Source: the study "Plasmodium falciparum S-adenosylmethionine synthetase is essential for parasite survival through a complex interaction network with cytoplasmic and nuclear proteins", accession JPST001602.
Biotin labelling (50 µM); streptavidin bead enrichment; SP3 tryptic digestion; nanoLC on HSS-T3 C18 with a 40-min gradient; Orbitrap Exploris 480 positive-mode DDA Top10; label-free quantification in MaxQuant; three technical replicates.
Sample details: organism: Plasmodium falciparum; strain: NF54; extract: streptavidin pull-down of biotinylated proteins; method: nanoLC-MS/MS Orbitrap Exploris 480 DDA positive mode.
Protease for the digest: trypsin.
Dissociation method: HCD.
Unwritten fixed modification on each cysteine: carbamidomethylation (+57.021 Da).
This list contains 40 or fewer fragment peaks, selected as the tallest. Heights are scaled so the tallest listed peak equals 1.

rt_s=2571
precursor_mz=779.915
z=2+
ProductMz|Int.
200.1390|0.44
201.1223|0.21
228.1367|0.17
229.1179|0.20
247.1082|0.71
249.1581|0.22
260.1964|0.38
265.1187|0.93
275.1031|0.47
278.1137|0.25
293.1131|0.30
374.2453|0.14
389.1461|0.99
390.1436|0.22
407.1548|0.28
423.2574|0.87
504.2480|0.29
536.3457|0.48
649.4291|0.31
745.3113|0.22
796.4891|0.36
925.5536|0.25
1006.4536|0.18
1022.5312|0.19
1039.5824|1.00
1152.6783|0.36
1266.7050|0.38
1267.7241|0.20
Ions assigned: 260.20: y2 +IK; 423.26: y3 +Y; 536.35: y4 +I; 649.43: y5 +L; 796.49: y6 +F; 925.55: y7 +E; 1039.58: y8 +N; 1152.68: y9 +L; 1266.71: y10 +N; 293.11: b2 +EY; 407.15: b3 +N; 275.10: b2-H2O; 389.15: b3-H2O; 745.31: b6-H2O; 1006.45: b8-NH3; 265.12: a2; 278.11: int(YN); 374.25: int(FLI); 504.25: int(LNEF)
Sequence: EYNLNEFLIYIK
P(correct): 99%
Mods: none | Calculated mass: 1557.8079 Da | Cleavages seen: 9 of 11 | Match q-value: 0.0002 | Order taken from the database: E1-Y2, I11-K12